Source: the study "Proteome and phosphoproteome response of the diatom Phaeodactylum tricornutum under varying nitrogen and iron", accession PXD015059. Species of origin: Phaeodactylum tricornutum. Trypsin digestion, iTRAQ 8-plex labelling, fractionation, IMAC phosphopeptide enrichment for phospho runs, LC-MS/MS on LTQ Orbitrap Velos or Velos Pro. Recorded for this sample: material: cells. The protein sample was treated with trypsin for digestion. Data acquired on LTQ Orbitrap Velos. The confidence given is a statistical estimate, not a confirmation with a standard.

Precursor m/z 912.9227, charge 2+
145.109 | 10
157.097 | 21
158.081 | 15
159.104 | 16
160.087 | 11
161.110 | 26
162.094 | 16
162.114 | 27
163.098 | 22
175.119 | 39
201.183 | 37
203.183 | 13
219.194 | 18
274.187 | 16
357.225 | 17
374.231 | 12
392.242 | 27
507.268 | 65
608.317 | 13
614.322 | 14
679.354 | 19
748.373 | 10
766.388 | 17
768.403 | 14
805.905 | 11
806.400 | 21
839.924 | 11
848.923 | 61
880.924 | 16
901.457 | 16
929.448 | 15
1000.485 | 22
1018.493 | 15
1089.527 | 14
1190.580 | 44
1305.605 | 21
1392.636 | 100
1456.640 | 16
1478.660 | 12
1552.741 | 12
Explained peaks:
y1 175.119
y2 274.187
y3-CH4SO 357.225
b1 392.242
b2 507.268
b3 608.317
y5-CH4SO 614.322
b4 679.354
b5-H2O 748.373
b5 766.388
precursor-CH4SO²⁺ 880.924
a6 901.457
b6 929.448
b7 1000.485
Peptide: (itraq8)-SDTASYAM(ox)QEM(ox)VR (almost certain, 99%)
PTMs: an iTRAQ 8-plex tag on the N-terminus, oxidation on M8 and oxidation on M11 | Elemental formula: C67[13C]7H121N20[15N]O28S2 | Monoisotopic mass: 1823.8337 Da | Error: -1.5 ppm | Bond coverage: 9 of 12 | Source protein: AAA+ ATPase domain-containing protein (PTTT1_LOCUS54, A0A8J9WY71) | Species: Phaeodactylum tricornutum | Observed mass: 1823.831 Da